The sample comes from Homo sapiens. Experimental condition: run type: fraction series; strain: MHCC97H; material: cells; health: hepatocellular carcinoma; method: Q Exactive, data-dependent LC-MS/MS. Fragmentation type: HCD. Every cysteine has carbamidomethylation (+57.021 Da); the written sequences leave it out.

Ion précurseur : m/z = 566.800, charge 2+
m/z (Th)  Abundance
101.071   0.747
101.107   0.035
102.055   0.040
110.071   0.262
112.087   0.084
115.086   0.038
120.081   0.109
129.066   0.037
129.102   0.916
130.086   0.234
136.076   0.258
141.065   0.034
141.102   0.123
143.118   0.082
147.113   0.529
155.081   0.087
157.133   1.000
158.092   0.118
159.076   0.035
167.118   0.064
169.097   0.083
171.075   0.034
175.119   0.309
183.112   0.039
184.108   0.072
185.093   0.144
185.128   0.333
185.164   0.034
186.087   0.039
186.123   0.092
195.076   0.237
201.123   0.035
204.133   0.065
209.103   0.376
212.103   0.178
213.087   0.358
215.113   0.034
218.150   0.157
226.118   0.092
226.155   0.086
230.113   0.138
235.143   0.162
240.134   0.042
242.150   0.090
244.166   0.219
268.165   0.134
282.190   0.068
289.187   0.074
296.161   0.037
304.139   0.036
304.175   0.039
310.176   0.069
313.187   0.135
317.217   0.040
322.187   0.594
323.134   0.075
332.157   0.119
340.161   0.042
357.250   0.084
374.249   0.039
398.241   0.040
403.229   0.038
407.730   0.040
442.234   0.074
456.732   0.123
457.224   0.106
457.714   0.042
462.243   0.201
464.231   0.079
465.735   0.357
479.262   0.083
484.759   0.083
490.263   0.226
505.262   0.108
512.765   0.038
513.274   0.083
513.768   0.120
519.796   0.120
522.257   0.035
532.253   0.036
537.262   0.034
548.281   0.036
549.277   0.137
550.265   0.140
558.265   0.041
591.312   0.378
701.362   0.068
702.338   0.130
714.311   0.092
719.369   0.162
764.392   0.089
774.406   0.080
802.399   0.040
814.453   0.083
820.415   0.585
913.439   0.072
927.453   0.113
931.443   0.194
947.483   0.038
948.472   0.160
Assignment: ALQTQTSNAAK, probability 99%
Modified residues: none; Elemental formula: C46H81N15O18; Theoretical neutral mass: 1131.5884 Da; Share of listed intensity explained: 46%; Source protein: UDP-glucose:glycoprotein glucosyltransferase 1 (UGGT1, Q9NYU2); Observed mass: 1131.585 Da; Stretches of unproven order: A1-L2
Fragment assignments:
- immonium Q, 101.071
- immonium K, 101.107
- y(1)-H2O, 129.102
- y(1)-NH3, 130.086
- y(1), 147.113
- a(2), 157.133
- b(2)-H2O, 167.118
- b(2), 185.128
- y(2)-NH3, 201.123
- y(2), 218.150
- y(3), 289.187
- y(6) 2+, 296.161
- b(3), 313.187
- y(4), 403.229
- y(9)-H2O 2+, 465.735
- y(5), 490.263
- y(6), 591.312
- y(7)-H2O, 701.362
- y(7)-NH3, 702.338
- y(7), 719.369
- y(8)-H2O, 802.399
- y(8), 820.415
- y(9)-NH3, 931.443
- y(9), 948.472